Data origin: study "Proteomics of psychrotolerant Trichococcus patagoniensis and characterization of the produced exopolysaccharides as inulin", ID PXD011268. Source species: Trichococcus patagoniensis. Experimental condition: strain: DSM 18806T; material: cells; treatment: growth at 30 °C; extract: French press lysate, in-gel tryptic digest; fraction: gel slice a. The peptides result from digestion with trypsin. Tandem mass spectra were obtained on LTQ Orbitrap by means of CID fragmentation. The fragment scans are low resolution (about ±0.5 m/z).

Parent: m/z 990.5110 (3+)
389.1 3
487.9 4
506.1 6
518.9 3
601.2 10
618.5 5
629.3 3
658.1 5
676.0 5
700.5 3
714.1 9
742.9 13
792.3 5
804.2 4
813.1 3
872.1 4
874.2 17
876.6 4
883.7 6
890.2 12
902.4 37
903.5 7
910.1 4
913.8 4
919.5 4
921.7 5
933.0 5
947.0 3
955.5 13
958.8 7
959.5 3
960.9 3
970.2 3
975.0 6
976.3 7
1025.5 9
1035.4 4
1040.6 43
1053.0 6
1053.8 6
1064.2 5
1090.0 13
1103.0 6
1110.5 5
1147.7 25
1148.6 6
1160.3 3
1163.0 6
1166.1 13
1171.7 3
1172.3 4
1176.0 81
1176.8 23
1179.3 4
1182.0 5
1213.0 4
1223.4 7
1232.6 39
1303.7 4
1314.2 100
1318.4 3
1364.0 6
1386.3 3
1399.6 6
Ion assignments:
y13(2+)	714.1
y14(2+)	742.9
y15(2+)	792.3
y16(2+)	874.2
y17(2+)	902.4
y18(2+)	958.8
y19(2+)	1040.6
y20(2+)	1090.0
y21(2+)	1147.7
y22(2+)	1176.0
y23(2+)	1232.6
y24(2+)	1314.2
b5	506.1
b9	890.2
b12	1223.4
b10-18	1035.4
b6-18 or y11(2+)	601.2
Sequence: TAAVYLGDVYIGYVGQVHPATANAYDLK (near certain)
PTMs: none
Formula: C137H205N33O41
Share of listed intensity explained: 63%
Observed mass: 2968.511 Da